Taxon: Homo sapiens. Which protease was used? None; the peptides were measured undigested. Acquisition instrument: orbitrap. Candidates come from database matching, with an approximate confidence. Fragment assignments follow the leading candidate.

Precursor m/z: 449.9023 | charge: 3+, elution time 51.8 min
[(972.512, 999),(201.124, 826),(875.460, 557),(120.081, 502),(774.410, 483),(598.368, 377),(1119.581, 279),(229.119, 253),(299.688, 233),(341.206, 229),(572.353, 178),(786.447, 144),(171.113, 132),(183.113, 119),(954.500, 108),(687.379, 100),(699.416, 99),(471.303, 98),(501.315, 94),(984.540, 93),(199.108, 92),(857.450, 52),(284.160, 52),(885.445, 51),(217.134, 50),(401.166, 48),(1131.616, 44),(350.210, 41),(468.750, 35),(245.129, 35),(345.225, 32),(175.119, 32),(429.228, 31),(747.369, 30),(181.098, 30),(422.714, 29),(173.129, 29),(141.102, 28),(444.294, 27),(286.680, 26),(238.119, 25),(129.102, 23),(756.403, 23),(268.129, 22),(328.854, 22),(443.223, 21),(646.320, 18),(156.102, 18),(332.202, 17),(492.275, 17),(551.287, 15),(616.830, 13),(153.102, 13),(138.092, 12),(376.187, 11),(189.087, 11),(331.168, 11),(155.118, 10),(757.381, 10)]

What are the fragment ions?
| m/z | ion |
|---|---|
| 120.081 | imm(F) |
| 129.102 | y1-H2O |
| 171.113 | int(PT-CO) |
| 181.098 | int(PT-H2O) |
| 189.087 | int(TS) |
| 199.108 | int(PT) |
| 201.124 | a2 |
| 217.134 | int(FP-CO) |
| 229.119 | b2 |
| 245.129 | int(FP) |
| 286.680 | y5++ |
| 376.187 | b3 |
| 401.166 | int(PTSD) |
| 429.228 | y8-H2O++ |
| 471.303 | y4 |
| 551.287 | y10-H2O++ |
| 572.353 | y5 |
| 616.830 | y11++ |
| 687.379 | y6 |
| 756.403 | y7-H2O |
| 757.381 | y7-NH3 |
| 774.410 | y7 |
| 857.450 | y8-H2O |
| 875.460 | y8 |
| 954.500 | y9-H2O |
| 972.512 | y9 |
| 1119.581 | y10 |

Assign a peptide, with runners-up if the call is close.
* DLFPTSDTPRAK	0.99

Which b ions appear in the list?
b2 and b3.

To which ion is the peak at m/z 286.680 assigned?
mz=286.680; ion=y5++; description=the last 5 residues (TPRAK), charge 2+

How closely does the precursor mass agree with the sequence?
Theoretical m/z = 449.9016, thus error = +1.5 ppm.

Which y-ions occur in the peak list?
y4, y5, y6, y7, y8, y9, y10 and y11.